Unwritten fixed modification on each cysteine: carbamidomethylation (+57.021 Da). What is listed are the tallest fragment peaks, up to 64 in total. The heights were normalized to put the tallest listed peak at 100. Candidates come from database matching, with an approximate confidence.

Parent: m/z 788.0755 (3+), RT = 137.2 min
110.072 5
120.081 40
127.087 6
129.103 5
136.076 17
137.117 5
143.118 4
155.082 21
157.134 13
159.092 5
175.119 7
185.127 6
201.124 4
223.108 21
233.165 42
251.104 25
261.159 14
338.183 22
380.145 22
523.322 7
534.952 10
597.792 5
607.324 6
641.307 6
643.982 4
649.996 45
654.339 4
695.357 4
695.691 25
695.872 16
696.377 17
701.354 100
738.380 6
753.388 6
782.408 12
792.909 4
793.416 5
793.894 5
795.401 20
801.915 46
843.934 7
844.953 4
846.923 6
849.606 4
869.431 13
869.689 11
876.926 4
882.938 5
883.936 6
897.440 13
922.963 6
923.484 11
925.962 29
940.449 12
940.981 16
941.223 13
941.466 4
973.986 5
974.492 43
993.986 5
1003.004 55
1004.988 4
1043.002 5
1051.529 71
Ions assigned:
y1: 175.119
y2: 338.183
y6: 738.380
y7: 795.401
y13++: 782.408
y14++: 846.923
y16++: 925.962
y17++: 974.492
y18++: 1003.004
y19++: 1051.529
y19+++: 701.354
b2: 261.159
b12-H2O++: 654.339
a2: 233.165
int. PG-CO: 127.087
int. PG: 155.082
imm F: 120.081
imm Y: 136.076
What it could be:
1. FLPGPGTEERLQELGGTLEYR (prob. 0.99)
Formula: C105H164N28O34
Monoisotopic mass: 2361.1965 Da
Precursor error: +3.5 ppm
Matched intensity: 52%
Protein: Thiamine-triphosphatase (THTPA, Q9BU02)
Protein positions: 12-32
Species: Homo sapiens
Stretches of unproven order: F1-L2, G6-T7, E9-L14, G16-E19

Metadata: The sample is from Homo sapiens. The sample: material: prostate tissue, FFPE radical prostatectomy; extract: whole cell protein extract, FASP digest; method: super-SILAC spike-in, SAX fractionation, Q Exactive. Protease used: trypsin. Spectra were acquired by HCD fragmentation.